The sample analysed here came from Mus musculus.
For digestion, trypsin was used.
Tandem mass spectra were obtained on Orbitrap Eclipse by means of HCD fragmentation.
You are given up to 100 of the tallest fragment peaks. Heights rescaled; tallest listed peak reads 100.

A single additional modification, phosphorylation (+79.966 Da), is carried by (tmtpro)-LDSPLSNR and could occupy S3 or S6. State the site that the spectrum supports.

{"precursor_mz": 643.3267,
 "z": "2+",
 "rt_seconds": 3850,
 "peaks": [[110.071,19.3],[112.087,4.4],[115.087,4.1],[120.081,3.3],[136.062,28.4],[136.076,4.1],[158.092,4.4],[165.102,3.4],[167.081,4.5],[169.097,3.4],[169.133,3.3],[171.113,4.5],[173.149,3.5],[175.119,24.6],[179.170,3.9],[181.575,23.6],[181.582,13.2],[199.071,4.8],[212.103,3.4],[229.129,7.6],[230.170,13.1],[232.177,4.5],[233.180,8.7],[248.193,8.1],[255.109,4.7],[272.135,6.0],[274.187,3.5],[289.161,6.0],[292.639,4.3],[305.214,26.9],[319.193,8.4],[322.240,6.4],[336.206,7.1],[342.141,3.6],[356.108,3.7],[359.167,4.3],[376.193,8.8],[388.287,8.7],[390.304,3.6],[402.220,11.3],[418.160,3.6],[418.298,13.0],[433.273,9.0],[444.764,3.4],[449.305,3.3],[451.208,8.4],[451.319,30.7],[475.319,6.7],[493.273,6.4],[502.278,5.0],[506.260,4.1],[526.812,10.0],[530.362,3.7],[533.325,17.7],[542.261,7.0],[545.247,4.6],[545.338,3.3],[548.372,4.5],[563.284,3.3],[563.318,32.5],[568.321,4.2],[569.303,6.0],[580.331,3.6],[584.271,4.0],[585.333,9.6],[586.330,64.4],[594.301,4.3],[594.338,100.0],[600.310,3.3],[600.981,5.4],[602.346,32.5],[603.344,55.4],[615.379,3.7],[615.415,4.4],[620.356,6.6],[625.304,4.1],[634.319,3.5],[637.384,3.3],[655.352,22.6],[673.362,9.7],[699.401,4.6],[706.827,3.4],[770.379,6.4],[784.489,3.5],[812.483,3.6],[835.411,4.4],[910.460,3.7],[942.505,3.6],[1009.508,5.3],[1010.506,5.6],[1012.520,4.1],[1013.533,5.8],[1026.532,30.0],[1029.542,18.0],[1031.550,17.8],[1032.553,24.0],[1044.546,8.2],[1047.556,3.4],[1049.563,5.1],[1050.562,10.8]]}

Checked against y3 at 376.193, y5 at 586.330 and b5 at 910.460: S3 fits, no fit for S6. The site is S3, and the peptide is written (tmtpro)-LDS(ph)PLSNR.

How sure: 99%
Interpreted peaks: y1 at 175.12, y2 at 289.16, y3 at 376.19, y5 at 586.33, b1 at 418.30, b2 at 533.33, b5 at 910.46, y1-NH3 at 158.09, y2-NH3 at 272.14, y3-NH3 at 359.17, y5-H2O at 568.32, y5-NH3 at 569.30, y6-H3PO4 at 655.35, y7-H3PO4 at 770.38, b3-H3PO4 at 602.35, b4-H3PO4 at 699.40, b5-H3PO4 at 812.48, a1 at 390.30, p-H3PO4^2 at 594.34, p-H2O^2 at 634.32, imm(R-NH3) at 112.09, whole tag at 305.21